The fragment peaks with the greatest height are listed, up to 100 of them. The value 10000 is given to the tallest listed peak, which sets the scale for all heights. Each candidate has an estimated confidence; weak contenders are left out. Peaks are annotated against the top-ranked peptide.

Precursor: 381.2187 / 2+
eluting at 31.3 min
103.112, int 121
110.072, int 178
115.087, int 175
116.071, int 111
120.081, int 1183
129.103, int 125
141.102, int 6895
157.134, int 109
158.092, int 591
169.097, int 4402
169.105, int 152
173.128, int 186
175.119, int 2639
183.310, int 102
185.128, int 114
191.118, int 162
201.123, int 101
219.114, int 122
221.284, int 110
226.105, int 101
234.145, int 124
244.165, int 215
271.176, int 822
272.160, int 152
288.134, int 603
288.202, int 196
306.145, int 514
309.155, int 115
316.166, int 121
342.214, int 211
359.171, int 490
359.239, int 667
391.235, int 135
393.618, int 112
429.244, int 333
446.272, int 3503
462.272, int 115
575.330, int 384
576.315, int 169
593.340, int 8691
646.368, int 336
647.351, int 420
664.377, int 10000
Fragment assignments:
- 120.081: imm(F)
- 141.102: a2
- 157.134: int AI-CO
- 158.092: y1-NH3
- 169.097: b2
- 175.119: y1
- 185.128: int AI
- 191.118: int AF-CO
- 219.114: int AF
- 271.176: y2-NH3
- 272.160: int SAI
- 288.134: int AFS-H2O
- 288.202: y2
- 306.145: int AFS
- 316.166: b3
- 342.214: y3-NH3
- 359.239: y3
- 429.244: y4-NH3
- 446.272: y4
- 575.330: y5-H2O
- 576.315: y5-NH3
- 593.340: y5
- 646.368: y6-H2O
- 647.351: y6-NH3
- 664.377: y6
Peptide call: PAFSAIR
Est. probability: 99%
Competing matches: n/a
Modifications: none; Molecular formula: C35H56N10O9; Theoretical neutral mass: 760.4232 Da; Bonds covered: 6 of 6; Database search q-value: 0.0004; Source protein: Complement C1q subcomponent subunit A (C1QA, P02745); Position in protein: 115-121; Order taken from the database: none

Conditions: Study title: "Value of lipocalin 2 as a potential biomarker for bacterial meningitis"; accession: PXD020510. Organism of origin: Homo sapiens. Enzyme: trypsin. For these measurements the instrument was Q Exactive HF.